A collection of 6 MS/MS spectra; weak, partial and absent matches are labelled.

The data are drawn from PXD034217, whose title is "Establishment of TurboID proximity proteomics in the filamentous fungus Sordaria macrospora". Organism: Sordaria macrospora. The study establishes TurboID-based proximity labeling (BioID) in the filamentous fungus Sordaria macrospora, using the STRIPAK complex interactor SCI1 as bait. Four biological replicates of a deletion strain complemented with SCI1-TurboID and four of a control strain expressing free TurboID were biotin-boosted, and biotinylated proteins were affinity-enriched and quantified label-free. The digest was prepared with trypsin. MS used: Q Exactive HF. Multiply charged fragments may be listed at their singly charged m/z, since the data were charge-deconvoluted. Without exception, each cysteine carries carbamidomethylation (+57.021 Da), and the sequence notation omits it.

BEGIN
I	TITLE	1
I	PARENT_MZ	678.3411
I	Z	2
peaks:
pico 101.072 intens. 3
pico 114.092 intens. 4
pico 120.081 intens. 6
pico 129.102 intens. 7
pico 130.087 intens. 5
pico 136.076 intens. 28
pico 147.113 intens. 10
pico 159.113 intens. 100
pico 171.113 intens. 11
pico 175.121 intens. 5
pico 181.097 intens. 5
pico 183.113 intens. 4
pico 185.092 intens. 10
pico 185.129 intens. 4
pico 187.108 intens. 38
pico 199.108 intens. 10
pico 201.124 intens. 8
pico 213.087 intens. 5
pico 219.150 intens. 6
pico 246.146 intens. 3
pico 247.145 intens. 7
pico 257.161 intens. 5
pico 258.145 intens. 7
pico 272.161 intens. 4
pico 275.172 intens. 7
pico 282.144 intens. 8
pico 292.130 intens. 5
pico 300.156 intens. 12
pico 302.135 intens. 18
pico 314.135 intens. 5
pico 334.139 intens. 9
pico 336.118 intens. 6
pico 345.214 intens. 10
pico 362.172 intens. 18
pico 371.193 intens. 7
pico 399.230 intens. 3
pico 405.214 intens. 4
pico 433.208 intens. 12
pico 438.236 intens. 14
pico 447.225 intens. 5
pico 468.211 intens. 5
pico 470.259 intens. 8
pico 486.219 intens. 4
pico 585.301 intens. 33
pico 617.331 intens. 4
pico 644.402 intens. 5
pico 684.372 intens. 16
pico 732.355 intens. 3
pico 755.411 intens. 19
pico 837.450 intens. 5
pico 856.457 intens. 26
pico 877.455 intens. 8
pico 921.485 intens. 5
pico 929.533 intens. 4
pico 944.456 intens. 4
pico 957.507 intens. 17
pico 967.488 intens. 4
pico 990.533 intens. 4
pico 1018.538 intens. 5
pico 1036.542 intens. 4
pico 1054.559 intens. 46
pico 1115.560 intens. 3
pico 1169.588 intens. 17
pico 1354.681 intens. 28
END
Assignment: SVDPTTAVFYQK
Estimated confidence: 0.99
Precursor error: -6.8 ppm | Matched intensity: 74% | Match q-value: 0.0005 | Protein: APP protein (app, Q50JB7) | Specificity: one end was not made by the enzyme
Peak annotations: y1+ +K at 147.113, y2+ +Q at 275.172, y3+ +Y at 438.236, y4+ +F at 585.301, y5+ +V at 684.372, y6+ +A at 755.411, y7+ +T at 856.457, y8+ +T at 957.507, y9+ +P at 1054.559, y10+ +D at 1169.588, b2+ +SV at 187.108, b3+ +D at 302.135, y1-H2O+ at 129.102, y1-NH3+ at 130.087, y2-H2O+ at 257.161, y2-NH3+ at 258.145, y9-H2O+ at 1036.542, a2+ at 159.113, internal AV at 171.113, internal PT-H2O at 181.097, internal DP-CO at 185.092, internal PT at 199.108, internal DP at 213.087, internal VF-CO at 219.150, internal VF at 247.145, internal TAV at 272.161, internal PTT-H2O at 282.144, internal YQ at 292.130, internal PTT at 300.156, internal DPT at 314.135, internal PTTA at 371.193, internal PTTAV at 470.259, internal PTTAVF at 617.331, Q immonium at 101.072, F immonium at 120.081, Y immonium at 136.076

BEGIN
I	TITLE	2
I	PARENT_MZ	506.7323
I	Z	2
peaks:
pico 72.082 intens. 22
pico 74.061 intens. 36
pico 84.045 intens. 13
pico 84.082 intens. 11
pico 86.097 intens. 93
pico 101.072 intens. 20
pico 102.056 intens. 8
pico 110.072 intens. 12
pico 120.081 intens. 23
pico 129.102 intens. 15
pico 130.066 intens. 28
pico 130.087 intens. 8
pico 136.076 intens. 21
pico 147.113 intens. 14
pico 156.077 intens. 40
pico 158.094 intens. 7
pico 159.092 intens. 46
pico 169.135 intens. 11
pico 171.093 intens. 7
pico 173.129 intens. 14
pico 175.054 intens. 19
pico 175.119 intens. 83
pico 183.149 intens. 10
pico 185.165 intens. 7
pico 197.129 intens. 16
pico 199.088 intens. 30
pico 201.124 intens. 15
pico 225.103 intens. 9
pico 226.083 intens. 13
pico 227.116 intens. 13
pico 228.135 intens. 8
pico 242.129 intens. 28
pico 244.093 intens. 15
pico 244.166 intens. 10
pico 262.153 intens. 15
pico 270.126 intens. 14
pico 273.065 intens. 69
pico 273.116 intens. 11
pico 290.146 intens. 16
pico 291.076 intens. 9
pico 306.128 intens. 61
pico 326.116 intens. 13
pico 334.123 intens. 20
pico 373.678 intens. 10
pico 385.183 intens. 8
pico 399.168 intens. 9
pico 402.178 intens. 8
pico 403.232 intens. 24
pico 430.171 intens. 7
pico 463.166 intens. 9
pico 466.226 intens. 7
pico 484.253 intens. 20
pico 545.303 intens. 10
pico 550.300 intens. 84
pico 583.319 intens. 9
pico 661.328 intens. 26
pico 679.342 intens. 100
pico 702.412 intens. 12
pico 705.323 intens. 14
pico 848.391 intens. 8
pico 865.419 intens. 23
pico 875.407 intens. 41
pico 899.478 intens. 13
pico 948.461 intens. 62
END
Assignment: SMNEFLDR via the M+1 peak
Estimated confidence: 0.98
Matched intensity: 33% | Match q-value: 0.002 | Protein: C2H2-type domain-containing protein (SMACR_00463, A0A8S8ZPJ8)
Peak annotations: y1+ +R at 175.119, y2+ +D at 290.146, y3+ +L at 403.232, y4+ +F at 550.300, y5+ +E at 679.342, y1-NH3+ at 158.094, y2-NH3+ at 273.116, y5-H2O+ at 661.328, E-H2O immonium at 84.045, L/I immonium at 86.097, E immonium at 102.056, F immonium at 120.081

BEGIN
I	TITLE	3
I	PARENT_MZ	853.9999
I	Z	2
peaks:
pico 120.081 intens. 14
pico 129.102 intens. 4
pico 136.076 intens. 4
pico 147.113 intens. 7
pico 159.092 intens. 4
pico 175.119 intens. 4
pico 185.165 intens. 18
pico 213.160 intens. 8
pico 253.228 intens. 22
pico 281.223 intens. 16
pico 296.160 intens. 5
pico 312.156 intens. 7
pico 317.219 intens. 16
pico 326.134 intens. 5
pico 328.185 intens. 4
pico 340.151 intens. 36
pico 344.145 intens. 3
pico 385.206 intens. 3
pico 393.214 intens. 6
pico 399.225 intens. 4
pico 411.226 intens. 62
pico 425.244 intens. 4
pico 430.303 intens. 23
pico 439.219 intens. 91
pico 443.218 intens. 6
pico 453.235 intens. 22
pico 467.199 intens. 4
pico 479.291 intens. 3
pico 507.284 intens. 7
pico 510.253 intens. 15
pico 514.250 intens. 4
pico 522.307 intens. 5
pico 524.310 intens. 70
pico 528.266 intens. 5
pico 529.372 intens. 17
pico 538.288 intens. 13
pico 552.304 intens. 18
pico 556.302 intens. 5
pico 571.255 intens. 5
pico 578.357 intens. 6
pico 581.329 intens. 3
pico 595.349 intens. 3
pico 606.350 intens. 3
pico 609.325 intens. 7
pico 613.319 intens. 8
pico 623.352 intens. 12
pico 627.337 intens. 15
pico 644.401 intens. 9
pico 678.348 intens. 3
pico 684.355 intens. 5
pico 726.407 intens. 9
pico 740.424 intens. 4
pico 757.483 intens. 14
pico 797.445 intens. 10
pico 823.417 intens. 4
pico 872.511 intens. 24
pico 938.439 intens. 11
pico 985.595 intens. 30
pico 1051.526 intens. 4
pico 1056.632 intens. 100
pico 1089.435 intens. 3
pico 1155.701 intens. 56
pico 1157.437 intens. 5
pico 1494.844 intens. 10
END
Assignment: LVDE[-18.0106]LVALDIDVLGIK
Estimated confidence: 0.60
Lower-ranked matches: LVD[-18.0106]ELVALDIDVLGIK, probability 0.25
Protein: Pyruvate carboxylase (SMACR_05967, A0A8S8ZUM7)
Peak annotations (best match): y1+ +K at 147.113, y3+ +GI at 317.219, y4+ +L at 430.303, y5+ +V at 529.372, y6+ +D at 644.401, y7+ +I at 757.483, y8+ +D at 872.511, y9+ +L at 985.595, y10+ +A at 1056.632, y11+ +V at 1155.701, y11++ at 578.357, y14+ +DE[-18.0106]L at 1494.844, b2+ +LV at 213.160, b3+ +D at 328.185, b4+ +E[-18.0106] at 439.219, b5+ +L at 552.304, y1-H2O+ at 129.102, a2+ at 185.165, a4+ at 411.226, a5+ at 524.310, internal VDE[-18.0106] at 326.134, internal DE[-18.0106]L at 340.151, internal DID at 344.145, internal DVLG at 385.206, internal VALD at 399.225, internal DIDV at 443.218

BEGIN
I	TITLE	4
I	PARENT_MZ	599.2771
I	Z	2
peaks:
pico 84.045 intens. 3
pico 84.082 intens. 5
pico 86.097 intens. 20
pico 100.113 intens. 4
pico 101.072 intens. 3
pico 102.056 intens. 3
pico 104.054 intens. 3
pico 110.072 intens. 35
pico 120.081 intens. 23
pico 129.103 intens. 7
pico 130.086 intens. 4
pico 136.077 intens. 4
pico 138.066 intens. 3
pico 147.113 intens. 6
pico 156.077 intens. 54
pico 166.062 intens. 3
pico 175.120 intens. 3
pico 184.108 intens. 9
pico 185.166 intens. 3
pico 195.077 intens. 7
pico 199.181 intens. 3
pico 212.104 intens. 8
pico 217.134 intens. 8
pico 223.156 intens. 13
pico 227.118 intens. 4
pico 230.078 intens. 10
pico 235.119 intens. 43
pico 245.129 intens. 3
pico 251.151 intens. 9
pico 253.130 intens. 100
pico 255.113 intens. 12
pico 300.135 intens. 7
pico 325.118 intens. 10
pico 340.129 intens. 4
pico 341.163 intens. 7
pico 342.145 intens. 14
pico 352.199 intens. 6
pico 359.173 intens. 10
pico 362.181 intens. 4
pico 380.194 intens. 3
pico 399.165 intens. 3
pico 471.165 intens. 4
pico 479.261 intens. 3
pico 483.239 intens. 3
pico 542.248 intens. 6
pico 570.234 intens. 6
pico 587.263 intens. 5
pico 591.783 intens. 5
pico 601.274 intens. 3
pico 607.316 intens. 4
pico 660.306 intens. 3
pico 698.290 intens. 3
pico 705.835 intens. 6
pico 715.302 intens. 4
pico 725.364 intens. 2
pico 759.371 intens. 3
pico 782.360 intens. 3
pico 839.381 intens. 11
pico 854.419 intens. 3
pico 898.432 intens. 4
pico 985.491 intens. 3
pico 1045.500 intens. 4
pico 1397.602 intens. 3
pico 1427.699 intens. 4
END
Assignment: NPFGGGNAMVPH
Estimated confidence: 0.99
Precursor error: -0.0 ppm | Matched intensity: 62% | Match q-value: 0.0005 | Protein: Formate dehydrogenase (SMACR_02657, A0A8S9A2M9) | Specificity: one end was not made by the enzyme
Peak annotations: y1+ +H at 156.077, y2+ +P at 253.130, y3+ +V at 352.199, y4+ +M at 483.239, y8+ at 782.360, y9+ +G at 839.381, b2+ +NP at 212.104, b3+ +F at 359.173, y1-H2O+ at 138.066, y2-H2O+ at 235.119, b2-NH3+ at 195.077, b3-H2O+ at 341.163, b3-NH3+ at 342.145, b4-NH3+ at 399.165, b8-NH3+ at 698.290, a2+ at 184.108, internal PF-CO at 217.134, internal PF at 245.129, M immonium at 104.054, H immonium at 110.072, F immonium at 120.081

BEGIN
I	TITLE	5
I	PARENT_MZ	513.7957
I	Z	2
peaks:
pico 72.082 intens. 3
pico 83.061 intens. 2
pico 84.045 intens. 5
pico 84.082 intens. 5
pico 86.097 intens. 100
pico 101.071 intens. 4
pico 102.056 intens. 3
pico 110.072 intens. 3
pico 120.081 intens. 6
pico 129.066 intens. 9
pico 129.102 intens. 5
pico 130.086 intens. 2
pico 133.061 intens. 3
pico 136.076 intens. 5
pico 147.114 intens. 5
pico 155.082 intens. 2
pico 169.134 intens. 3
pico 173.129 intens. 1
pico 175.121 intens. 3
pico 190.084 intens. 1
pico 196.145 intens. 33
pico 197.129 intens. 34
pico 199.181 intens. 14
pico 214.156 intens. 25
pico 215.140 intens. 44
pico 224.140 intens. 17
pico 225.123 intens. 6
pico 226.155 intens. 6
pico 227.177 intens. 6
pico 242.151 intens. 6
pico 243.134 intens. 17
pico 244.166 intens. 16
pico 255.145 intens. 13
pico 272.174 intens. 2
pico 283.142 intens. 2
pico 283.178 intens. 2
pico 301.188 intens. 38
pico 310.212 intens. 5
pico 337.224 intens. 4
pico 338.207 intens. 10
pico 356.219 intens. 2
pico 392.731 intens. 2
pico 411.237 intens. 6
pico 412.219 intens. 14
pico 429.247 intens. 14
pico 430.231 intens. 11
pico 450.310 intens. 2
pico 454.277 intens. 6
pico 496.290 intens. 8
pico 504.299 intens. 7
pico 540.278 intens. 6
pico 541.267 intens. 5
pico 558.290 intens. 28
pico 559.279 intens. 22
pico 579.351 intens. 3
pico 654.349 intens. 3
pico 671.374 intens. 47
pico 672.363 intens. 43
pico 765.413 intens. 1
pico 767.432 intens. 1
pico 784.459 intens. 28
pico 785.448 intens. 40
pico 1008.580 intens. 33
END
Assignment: QIILEQGPK via the M+1 peak
Estimated confidence: 0.80
Lower-ranked matches: something unlisted, probability 0.20
Peak annotations: y1+ +K at 147.114, y2+ +P at 244.166, y3+ +G at 301.188, y4+ +Q at 429.247, y5+ +E at 558.290, y6+ +L at 671.374, y7+ +I at 784.459, y7++ at 392.731, b2+ +QI at 242.151, y1-H2O+ at 129.102, y1-NH3+ at 130.086, y2-H2O+ at 226.155, y3-H2O+ at 283.178, y4-H2O+ at 411.237, y4-NH3+ at 412.219, y5-H2O+ at 540.278, y5-NH3+ at 541.267, y6-NH3+ at 654.349, y7-NH3+ at 767.432, b2-H2O+ at 224.140, b2-NH3+ at 225.123, b3-H2O+ at 337.224, b3-NH3+ at 338.207, b4-H2O+ at 450.310, b5-H2O+ at 579.351, b7-NH3+ at 765.413, a1+ at 101.071, a2+ at 214.156, p-H2O++ at 504.299, internal GP at 155.082, internal II-CO at 199.181, internal LE-CO at 215.140, internal II at 227.177, internal LE at 243.134, internal QGP at 283.142, internal ILE at 356.219, E-H2O immonium at 84.045, K-NH3 immonium at 84.082, L/I immonium at 86.097, E immonium at 102.056

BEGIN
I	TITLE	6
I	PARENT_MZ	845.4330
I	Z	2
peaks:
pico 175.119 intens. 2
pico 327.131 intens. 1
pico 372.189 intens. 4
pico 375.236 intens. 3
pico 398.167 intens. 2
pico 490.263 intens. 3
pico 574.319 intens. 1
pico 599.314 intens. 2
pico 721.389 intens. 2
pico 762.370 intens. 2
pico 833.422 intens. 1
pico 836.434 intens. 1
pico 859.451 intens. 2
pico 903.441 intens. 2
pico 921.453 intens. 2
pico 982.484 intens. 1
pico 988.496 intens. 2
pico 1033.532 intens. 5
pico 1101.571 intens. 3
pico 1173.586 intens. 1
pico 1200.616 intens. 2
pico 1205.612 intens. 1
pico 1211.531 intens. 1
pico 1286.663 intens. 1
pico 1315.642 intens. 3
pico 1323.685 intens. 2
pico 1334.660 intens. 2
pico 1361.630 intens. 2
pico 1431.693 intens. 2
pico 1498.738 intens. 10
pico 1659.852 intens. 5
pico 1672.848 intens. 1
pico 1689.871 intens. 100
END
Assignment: ILEESPAPLLDDVTR with a sodium ion in place of a proton (+21.982 Da); the site is not settled
Estimated confidence: 0.40
Lower-ranked matches: something unlisted, probability 0.60
Peak annotations: y1+ +R at 175.119, y3+ +VT at 375.236, y4+ +D at 490.263, y12+ at 1334.660, b7+ at 762.370, b11+ at 1200.616, b12+ +D at 1315.642, p-H2O++ at 836.434, p+ at 1689.871